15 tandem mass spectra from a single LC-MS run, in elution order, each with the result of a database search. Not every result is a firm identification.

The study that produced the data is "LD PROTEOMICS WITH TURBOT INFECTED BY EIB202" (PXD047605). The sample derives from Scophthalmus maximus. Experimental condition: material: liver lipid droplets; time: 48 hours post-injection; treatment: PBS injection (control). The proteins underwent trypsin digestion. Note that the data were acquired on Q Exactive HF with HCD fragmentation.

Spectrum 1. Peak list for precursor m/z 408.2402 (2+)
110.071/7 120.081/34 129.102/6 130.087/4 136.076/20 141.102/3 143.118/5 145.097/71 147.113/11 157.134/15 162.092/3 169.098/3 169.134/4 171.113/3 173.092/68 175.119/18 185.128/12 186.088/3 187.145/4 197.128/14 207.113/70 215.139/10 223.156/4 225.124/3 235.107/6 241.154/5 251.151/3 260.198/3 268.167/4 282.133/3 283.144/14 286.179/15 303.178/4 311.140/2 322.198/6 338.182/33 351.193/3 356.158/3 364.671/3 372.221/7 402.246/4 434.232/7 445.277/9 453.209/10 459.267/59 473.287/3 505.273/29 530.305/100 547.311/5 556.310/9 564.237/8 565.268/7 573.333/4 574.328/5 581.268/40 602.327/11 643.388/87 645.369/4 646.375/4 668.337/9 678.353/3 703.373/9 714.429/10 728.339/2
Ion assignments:
- 145.097: a2
- 157.134: internal AL-CO
- 173.092: b2
- 175.119: y1
- 185.128: internal AL
- 268.167: b3-H2O
- 286.179: b3
- 303.178: y2
- 322.198: y6^2
- 402.246: y3
- 459.267: y4
- 530.305: y5
- 643.388: y6
- 714.429: y7
Potential peptides:
* TALAGVQR (high, 98%)
Chemical formula: C34H62N12O11 | Matched intensity: 50% | Backbone bonds with an ion: 7 of 7

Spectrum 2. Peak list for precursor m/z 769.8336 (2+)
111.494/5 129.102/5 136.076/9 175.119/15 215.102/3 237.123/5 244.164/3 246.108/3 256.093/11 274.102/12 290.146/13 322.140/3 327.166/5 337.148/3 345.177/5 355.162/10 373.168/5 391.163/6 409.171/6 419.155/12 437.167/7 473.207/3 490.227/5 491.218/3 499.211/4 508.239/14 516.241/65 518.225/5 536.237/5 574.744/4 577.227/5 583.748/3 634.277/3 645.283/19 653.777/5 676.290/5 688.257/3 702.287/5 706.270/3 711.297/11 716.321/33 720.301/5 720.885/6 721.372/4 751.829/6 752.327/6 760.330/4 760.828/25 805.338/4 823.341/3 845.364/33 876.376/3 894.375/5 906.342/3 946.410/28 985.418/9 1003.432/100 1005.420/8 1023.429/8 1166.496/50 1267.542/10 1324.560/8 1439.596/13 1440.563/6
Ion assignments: none made
Potential peptides: not identified

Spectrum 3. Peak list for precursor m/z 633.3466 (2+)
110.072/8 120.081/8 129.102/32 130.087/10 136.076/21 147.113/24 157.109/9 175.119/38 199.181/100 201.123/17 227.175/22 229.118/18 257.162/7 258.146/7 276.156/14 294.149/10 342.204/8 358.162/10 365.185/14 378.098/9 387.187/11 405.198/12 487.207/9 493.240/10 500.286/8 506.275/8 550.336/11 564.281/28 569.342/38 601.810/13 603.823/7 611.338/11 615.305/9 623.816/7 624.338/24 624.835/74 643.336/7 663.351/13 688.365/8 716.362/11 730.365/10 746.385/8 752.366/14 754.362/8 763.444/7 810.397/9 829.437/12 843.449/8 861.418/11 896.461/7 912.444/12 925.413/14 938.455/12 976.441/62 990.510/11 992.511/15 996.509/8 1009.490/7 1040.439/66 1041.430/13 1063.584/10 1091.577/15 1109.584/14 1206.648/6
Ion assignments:
- 136.076: immonium Y
- 157.109: y1-H2O
- 175.119: y1
- 257.162: y2-NH3
- 550.336: y4
- 624.338: precursor-H2O^2
- 624.835: precursor-NH3^2
- 688.365: a6
- 716.362: b6
- 829.437: b7
- 992.511: b8
- 996.509: y8
- 1063.584: a9
- 1091.577: b9
- 1109.584: y9
Potential peptides:
* RLTSEEIYVR (fairly high, 95%)
Chemical formula: C55H92N16O18 | Matched intensity: 26% | Backbone bonds with an ion: 6 of 9
Likely also present: LIDDM(+15.99)VAQAM(+15.99)K, charge 2, m/z 633.81; its peaks: y1 147.113, b2 227.175, y2 294.149, b3 342.204, y3 365.185, y5 564.281, y6 663.351, y8 925.413, y9 1040.439

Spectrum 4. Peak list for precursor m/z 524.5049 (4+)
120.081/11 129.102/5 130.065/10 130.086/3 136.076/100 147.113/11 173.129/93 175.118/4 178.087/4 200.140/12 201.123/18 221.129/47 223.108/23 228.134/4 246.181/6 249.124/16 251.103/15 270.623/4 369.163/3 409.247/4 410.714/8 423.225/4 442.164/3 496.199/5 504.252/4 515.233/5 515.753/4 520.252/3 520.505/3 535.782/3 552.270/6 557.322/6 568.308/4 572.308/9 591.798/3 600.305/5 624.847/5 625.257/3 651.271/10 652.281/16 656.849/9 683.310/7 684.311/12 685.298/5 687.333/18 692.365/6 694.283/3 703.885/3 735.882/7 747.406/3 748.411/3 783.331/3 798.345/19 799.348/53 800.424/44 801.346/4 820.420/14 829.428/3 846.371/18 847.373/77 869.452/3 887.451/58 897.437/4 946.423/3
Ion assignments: none made
Potential peptides: unassigned

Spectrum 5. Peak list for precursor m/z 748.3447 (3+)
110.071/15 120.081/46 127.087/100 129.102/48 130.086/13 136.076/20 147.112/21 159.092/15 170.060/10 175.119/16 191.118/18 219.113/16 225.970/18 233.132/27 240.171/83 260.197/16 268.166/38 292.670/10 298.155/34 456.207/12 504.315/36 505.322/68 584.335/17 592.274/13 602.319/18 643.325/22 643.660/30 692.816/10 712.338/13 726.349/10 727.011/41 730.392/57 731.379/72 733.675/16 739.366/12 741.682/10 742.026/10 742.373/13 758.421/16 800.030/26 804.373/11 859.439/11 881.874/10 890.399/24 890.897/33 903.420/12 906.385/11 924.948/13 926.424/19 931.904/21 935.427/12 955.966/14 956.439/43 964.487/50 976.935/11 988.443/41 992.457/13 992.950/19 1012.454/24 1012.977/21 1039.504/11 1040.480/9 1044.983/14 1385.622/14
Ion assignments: none made
Potential peptides: unidentified

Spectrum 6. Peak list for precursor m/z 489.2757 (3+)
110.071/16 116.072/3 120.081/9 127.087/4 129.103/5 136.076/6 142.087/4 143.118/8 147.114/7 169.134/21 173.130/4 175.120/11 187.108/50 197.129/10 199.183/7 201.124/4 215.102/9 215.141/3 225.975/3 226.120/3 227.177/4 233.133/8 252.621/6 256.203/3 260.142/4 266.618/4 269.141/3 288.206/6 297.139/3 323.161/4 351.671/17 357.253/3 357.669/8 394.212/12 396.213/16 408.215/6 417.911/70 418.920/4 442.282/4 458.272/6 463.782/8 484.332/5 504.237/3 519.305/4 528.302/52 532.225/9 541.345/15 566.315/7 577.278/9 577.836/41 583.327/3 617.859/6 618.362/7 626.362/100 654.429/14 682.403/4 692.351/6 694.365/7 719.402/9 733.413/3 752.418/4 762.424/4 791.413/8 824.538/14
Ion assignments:
- 169.134: internal VP-CO
- 175.120: y1
- 187.108: a2
- 197.129: internal VP
- 215.102: b2
- 215.141: internal IT
- 417.911: y11^3
- 442.282: y4
- 463.782: y8^2
- 519.305: y9-H2O^2
- 528.302: y9^2
- 577.836: y10^2
- 617.859: y11-NH3^2
- 618.362: y11-NH3^2+i
- 626.362: y11^2
- 682.403: y6-NH3
- 733.413: precursor^2
Potential peptides:
* DVPVENITRPLGR (fairly high, 95%)
Chemical formula: C63H108N20O20 | Matched intensity: 56% | Backbone bonds with an ion: 6 of 12

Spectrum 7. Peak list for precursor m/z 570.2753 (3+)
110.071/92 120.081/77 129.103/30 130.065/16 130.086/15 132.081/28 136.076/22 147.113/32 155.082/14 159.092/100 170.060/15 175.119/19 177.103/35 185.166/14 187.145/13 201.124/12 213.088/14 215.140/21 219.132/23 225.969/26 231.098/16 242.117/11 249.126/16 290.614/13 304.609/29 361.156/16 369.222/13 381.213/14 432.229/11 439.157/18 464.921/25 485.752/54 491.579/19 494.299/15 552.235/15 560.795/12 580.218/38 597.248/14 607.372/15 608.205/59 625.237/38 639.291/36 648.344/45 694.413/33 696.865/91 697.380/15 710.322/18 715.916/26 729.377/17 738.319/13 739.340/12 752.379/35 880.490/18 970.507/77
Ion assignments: none made
Potential peptides: no reliable match

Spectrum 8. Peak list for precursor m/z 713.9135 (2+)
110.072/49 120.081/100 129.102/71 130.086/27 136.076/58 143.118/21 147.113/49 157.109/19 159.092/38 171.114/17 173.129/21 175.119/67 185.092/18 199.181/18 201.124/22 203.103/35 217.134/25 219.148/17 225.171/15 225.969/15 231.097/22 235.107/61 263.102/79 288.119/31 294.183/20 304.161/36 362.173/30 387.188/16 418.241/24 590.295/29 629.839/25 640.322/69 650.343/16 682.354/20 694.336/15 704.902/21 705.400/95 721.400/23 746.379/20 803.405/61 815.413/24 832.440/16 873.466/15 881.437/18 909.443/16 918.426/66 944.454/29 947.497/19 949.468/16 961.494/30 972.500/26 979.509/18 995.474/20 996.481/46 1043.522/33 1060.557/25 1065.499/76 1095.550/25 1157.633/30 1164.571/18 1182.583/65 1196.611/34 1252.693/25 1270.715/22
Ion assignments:
- 120.081: immonium F
- 157.109: y1-H2O
- 175.119: y1
- 704.902: precursor-H2O^2
- 705.400: precursor-NH3^2
- 721.400: y7
- 947.497: y9
- 1157.633: y11
- 1252.693: b12
- 1270.715: y12
Potential peptides:
* RLPLPETIGGFAR (fairly high, 90%)
Chemical formula: C65H107N19O17 | Matched intensity: 20% | Backbone bonds with an ion: 5 of 12

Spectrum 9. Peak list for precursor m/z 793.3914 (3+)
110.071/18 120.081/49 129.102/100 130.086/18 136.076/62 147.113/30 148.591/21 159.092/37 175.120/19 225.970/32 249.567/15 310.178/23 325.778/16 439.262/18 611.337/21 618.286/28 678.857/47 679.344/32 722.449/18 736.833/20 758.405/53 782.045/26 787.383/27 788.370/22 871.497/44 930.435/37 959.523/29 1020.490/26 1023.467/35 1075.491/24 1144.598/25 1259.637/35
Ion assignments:
- 120.081: immonium F
- 129.102: y1-H2O
- 130.086: y1-NH3
- 136.076: immonium Y
- 147.113: y1
- 159.092: immonium W
- 310.178: y2
- 611.337: y5
- 758.405: y6
- 787.383: precursor-H2O^3
- 871.497: y7
- 1023.467: b8
- 1144.598: y9
Potential peptides:
* TKEEKEDYPNSWLFSTIYK (fairly high, 90%)
Chemical formula: C110H160N24O35 | Matched intensity: 52% | Backbone bonds with an ion: 7 of 18

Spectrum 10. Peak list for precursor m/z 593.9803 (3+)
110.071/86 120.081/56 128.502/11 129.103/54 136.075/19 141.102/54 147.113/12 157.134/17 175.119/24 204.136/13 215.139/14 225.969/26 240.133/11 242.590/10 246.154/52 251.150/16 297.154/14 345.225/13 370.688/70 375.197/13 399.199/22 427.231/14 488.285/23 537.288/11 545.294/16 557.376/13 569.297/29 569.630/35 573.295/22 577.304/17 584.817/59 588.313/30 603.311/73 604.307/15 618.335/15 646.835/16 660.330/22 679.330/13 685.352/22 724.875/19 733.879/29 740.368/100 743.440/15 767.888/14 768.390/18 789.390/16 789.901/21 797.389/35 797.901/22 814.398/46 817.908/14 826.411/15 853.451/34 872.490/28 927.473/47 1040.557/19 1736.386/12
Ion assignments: none made
Potential peptides: none found

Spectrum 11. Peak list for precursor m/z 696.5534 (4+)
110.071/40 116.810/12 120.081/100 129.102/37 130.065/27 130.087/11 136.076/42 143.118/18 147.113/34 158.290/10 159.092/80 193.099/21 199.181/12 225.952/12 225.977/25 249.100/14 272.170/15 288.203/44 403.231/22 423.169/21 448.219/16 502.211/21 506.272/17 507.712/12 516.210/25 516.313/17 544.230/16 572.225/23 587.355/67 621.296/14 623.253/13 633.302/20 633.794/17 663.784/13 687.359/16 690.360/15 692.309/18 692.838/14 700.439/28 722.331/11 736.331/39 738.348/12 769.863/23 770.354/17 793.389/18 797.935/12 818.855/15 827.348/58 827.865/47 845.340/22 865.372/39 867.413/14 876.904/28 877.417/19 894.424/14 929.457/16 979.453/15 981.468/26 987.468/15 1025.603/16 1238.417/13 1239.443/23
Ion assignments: none made
Potential peptides: not identified

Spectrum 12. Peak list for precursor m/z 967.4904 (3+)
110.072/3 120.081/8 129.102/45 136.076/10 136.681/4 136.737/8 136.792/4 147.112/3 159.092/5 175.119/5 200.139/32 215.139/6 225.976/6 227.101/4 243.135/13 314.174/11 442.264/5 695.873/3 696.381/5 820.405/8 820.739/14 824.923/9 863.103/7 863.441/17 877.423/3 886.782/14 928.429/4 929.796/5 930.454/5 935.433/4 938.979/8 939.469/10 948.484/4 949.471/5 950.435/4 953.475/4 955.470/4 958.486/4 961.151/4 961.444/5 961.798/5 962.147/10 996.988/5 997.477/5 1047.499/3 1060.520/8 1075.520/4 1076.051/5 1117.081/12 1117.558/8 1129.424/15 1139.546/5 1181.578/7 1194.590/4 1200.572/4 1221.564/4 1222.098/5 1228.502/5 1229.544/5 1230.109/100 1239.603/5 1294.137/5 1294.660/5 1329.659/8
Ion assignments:
- 120.081: immonium F
- 175.119: y1
- 215.139: a2
- 243.135: b2
- 314.174: b3
- 442.264: b4
- 695.873: y11^2
- 696.381: y11^2+i
- 820.405: b14-H2O^2
- 824.923: y13^2
- 863.103: y21^3
- 863.441: y21^3+i
- 886.782: y22^3
- 929.796: y23^3
- 930.454: y15-NH3^2
- 938.979: y15^2
- 961.798: precursor-NH3^3
- 1060.520: y17^2
- 1181.578: y19^2
- 1230.109: y20^2
- 1294.137: y21^2
- 1329.659: y22^2
Potential peptides:
* LEAKPELQDLDEEFRENNIEILSR (fairly high, 90%)
Chemical formula: C125H202N34O45 | Matched intensity: 46% | Backbone bonds with an ion: 10 of 23

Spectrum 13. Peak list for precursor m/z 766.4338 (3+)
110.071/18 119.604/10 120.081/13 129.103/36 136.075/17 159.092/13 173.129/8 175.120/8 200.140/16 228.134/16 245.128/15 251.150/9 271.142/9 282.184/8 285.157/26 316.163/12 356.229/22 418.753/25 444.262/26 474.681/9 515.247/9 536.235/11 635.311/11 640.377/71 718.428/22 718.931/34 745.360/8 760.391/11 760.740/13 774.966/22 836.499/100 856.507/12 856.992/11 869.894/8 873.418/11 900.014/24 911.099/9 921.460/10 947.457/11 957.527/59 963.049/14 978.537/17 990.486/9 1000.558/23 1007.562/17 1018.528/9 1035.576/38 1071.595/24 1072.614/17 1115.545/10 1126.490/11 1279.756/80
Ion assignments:
- 120.081: immonium F
- 136.075: immonium Y
- 175.120: y1
- 200.140: a3
- 228.134: b3
- 245.128: internal PF
- 285.157: b4
- 316.163: internal PFA
- 418.753: y8^2
- 444.262: internal PFAK
- 640.377: y12^2
- 718.428: y14^2
- 718.931: y14^2+i
- 774.966: y15^2
- 836.499: y8
- 856.507: y16^2
- 900.014: y17^2
- 957.527: y18^2
- 1018.528: b11
- 1035.576: y20^2
- 1279.756: y12
Potential peptides:
* GGIGVDSYLGVPFAKPPVGPTLR (fairly high, 90%)
Chemical formula: C107H169N27O29 | Matched intensity: 61% | Backbone bonds with an ion: 10 of 22

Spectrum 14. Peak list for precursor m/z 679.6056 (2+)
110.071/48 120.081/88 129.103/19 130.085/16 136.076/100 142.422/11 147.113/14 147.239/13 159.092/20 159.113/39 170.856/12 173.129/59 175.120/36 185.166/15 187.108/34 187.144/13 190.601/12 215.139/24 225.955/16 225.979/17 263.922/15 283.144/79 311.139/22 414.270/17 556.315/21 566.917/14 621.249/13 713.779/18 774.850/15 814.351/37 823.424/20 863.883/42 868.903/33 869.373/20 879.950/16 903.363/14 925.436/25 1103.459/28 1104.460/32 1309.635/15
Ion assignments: none made
Potential peptides: no reliable match

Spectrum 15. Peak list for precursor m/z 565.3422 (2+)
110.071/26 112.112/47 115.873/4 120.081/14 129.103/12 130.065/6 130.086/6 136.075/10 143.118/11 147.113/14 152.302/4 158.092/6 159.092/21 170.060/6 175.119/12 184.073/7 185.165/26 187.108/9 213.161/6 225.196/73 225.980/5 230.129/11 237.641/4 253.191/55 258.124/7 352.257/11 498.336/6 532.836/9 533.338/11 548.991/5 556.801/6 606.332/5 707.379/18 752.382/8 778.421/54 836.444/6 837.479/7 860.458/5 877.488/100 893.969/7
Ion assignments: none made
Potential peptides: unassigned